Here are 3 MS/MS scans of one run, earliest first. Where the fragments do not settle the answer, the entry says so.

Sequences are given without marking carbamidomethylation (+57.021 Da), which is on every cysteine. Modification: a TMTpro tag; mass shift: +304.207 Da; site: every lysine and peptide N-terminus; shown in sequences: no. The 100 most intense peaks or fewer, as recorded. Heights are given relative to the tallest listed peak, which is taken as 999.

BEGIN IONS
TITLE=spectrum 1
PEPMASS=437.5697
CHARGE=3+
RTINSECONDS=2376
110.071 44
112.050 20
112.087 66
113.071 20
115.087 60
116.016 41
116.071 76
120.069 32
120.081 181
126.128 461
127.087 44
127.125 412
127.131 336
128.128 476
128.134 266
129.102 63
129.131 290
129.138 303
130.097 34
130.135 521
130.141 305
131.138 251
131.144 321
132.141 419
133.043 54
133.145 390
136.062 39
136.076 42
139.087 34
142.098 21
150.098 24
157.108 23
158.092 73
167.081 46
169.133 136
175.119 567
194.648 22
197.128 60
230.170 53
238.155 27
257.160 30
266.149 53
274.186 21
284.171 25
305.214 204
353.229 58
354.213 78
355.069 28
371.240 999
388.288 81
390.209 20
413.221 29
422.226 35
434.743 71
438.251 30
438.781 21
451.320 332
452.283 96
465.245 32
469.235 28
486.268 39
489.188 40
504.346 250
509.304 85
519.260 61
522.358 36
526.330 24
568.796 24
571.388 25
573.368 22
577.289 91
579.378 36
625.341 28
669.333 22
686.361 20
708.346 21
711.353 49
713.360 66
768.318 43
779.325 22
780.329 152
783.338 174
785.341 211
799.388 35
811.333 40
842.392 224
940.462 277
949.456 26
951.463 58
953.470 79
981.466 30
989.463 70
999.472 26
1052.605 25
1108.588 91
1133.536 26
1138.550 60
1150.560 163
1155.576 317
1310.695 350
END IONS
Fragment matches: 371.240 -> y3, 175.119 -> y1, 130.135 -> reporter, 128.128 -> reporter, 126.128 -> reporter, 132.141 -> reporter, 127.125 -> reporter, 133.145 -> reporter, 1310.695 -> precursor, 127.131 -> reporter, 131.144 -> reporter, 130.141 -> reporter, 129.138 -> reporter, 129.131 -> reporter, 940.462 -> b5, 128.134 -> reporter, 131.138 -> reporter, 842.392 -> y7-17, 305.214 -> intact tag, 120.081 -> immonium F, 452.283 -> b1, 509.304 -> b2, 354.213 -> y3-17, 158.092 -> y1-17, 112.087 -> immonium R-17, 519.260 -> b6^2, 353.229 -> y3-18, 133.043 -> immonium C(cam), 489.188 -> int(GCRD), 486.268 -> y4, 257.160 -> y2-17, 413.221 -> b4^2, 469.235 -> y4-17, 625.341 -> y5-17, 568.796 -> b7^2, 157.108 -> y1-18, 669.333 -> b3, 274.186 -> y2
Ranking:
#1 FGCRDPVR | 99%
Mods: only the fixed ones
Mass error: -1.0 ppm
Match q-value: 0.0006
Neutral mass: 1309.687 Da

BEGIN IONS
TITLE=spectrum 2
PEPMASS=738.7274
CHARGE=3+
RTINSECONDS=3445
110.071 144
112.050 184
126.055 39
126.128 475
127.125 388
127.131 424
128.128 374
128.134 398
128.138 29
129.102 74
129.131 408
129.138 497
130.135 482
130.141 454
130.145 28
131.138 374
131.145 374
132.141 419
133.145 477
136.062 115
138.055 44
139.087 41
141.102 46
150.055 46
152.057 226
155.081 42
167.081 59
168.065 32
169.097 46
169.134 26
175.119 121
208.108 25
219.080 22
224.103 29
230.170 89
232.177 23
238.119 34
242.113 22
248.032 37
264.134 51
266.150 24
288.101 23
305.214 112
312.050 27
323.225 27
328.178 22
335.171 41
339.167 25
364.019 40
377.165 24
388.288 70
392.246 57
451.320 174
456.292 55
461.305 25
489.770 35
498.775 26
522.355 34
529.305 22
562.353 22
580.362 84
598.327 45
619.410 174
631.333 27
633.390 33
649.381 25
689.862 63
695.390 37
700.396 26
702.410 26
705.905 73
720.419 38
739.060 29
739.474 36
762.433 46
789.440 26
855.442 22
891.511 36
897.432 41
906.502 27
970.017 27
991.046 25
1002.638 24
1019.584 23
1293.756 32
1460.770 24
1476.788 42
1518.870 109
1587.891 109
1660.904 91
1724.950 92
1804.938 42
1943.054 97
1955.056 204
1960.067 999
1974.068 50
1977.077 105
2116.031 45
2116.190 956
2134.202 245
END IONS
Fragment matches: 129.138 -> reporter, 130.135 -> reporter, 133.145 -> reporter, 126.128 -> reporter, 130.141 -> reporter, 127.131 -> reporter, 132.141 -> reporter, 129.131 -> reporter, 128.134 -> reporter, 127.125 -> reporter, 128.128 -> reporter, 131.138 -> reporter, 131.145 -> reporter, 110.071 -> immonium H, 175.119 -> y1, 305.214 -> intact tag, 1587.891 -> y13-98, 1518.870 -> y12, 1724.950 -> y14-98, 1660.904 -> b11-98, 392.246 -> b1, 456.292 -> y4, 598.327 -> b3-98, 1293.756 -> y9, 128.138 -> reporter, 130.145 -> reporter, 1002.638 -> y6, 377.165 -> b4^2, 529.305 -> b2, 328.178 -> b4-98^2
Ranking:
#1 SHS[Phospho]GPAGSFNKPAIR | 90%
Mods: phosphorylation on S3
Mass error: +0.0 ppm
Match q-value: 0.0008
Neutral mass: 2213.160 Da

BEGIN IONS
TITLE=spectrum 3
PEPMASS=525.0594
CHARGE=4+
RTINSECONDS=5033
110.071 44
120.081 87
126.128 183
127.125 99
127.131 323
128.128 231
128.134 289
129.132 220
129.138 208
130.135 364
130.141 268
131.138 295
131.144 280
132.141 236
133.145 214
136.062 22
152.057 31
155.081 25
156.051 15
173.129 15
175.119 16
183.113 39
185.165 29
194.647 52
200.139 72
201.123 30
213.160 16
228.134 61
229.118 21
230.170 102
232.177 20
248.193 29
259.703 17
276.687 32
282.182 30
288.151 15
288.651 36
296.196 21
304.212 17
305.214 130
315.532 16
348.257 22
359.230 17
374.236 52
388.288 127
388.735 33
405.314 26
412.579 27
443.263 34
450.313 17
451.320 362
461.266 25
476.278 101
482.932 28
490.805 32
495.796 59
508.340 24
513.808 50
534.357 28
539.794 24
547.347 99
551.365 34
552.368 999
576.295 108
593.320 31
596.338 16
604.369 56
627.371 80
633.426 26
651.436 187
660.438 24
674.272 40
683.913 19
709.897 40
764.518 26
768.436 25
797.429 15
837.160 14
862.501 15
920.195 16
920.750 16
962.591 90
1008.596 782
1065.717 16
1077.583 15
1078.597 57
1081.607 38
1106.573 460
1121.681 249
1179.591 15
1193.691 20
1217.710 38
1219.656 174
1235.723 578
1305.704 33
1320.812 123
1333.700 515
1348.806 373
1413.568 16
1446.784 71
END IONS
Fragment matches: 552.368 -> y2, 1008.596 -> b4-98, 1235.723 -> b6-98, 1333.700 -> b6, 1106.573 -> b4, 1348.806 -> b7-98, 130.135 -> reporter, 451.320 -> y1, 127.131 -> reporter, 131.138 -> reporter, 128.134 -> reporter, 131.144 -> reporter, 130.141 -> reporter, 1121.681 -> b5-98, 132.141 -> reporter, 128.128 -> reporter, 129.132 -> reporter, 133.145 -> reporter, 129.138 -> reporter, 651.436 -> y3, 126.128 -> reporter, 1219.656 -> b5, 305.214 -> intact tag, 576.295 -> b3-98, 127.125 -> reporter, 200.139 -> int(LN-28), 1446.784 -> b7, 228.134 -> int(LN), 674.272 -> b3, 183.113 -> int(VT-18), 1305.704 -> a6, 276.687 -> y2^2, 201.123 -> int(VT), 185.165 -> int(LV-28), 534.357 -> y2-18, 633.426 -> y3-18, 764.518 -> y4, 461.266 -> b2-98, 660.438 -> int(KLN), 213.160 -> int(LV), 173.129 -> int(VT-28)
Ranking:
#1 S[Phospho]SDKLNLVTK | 60%
#2 SS[Phospho]DKLNLVTK | 35%
Neutral mass: 2096.208 Da

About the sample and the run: Derived from Rattus norvegicus. Sample conditions: material: hippocampus; time: young adult (8 weeks old at start); extract: phosphopeptide enrichment; tmt mix: ethanol gavage and water gavage rats; fraction: 10. The peptides come from proteins digested with trypsin. Data were collected on Q Exactive HF.